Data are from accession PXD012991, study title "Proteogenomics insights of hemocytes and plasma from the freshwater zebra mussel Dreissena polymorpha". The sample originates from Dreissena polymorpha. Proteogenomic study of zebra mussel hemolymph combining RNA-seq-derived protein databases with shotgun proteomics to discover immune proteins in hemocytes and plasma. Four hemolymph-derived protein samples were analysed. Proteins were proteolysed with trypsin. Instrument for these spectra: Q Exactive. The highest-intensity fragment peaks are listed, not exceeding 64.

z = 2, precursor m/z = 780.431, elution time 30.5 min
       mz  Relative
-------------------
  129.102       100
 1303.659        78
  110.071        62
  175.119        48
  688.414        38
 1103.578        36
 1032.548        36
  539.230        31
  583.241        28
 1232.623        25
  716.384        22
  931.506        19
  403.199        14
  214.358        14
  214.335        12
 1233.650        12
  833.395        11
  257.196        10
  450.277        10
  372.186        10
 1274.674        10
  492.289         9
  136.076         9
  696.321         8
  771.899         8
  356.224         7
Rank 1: KKAEATNEPVFLGR
Confidence in the match: very strong
Chemical formula: C69H114N20O21
Theoretical neutral mass: 1558.8467 Da
Share of listed intensity explained: 48%
Bonds covered: 9 of 13
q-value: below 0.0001
Species: Dreissena polymorpha
Assignments: {"y(1)": 175.119, "y(4)": 492.289, "y(6)": 688.414, "y(8)": 931.506, "y(9)": 1032.548, "y(10)": 1103.578, "y(11)": 1232.623, "y(12)": 1303.659, "y(13)²⁺": 716.384, "b(2)": 257.196}